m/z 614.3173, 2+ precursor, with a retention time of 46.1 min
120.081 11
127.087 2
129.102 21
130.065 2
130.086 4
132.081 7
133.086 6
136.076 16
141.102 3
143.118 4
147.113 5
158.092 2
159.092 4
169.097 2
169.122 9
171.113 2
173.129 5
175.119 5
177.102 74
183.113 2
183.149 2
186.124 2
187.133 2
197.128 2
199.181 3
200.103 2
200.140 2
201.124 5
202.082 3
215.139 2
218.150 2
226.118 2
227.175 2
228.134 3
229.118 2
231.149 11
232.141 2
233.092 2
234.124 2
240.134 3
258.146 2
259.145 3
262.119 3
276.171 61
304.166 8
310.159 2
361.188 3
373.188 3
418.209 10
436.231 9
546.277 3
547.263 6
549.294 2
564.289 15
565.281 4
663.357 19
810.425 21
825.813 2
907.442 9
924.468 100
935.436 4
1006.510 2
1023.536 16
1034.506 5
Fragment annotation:
- 120.081: immonium F
- 158.092: y(1)-NH3
- 175.119: y(1)
- 177.102: a(1)
- 200.140: internal VQ-CO
- 228.134: internal VQ
- 232.141: y(2)
- 234.124: internal NF-CO
- 262.119: internal NF
- 276.171: a(2)
- 304.166: b(2)
- 361.188: internal VNF
- 418.209: b(3)
- 436.231: y(4)
- 547.263: b(4)-H2O
- 564.289: y(5)
- 565.281: b(4)
- 663.357: y(6)
- 810.425: y(7)
- 907.442: y(8)-NH3
- 924.468: y(8)
- 1006.510: y(9)-NH3
- 1023.536: y(9)
Proposed peptide: (cam)-FVNFVQGFGR (strong)
Formula: C58H82N16O14; Precursor error: +0.3 ppm; Explained intensity: 70%; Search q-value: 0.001; Species: Drosophila melanogaster; Measured neutral mass: 1226.620 Da; Order not shown by the fragments: G7-F8

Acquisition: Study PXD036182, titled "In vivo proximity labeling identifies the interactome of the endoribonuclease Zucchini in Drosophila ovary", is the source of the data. This one is from Drosophila melanogaster. Proteolytic enzyme: trypsin. Instrument: Orbitrap Eclipse; fragmentation: HCD.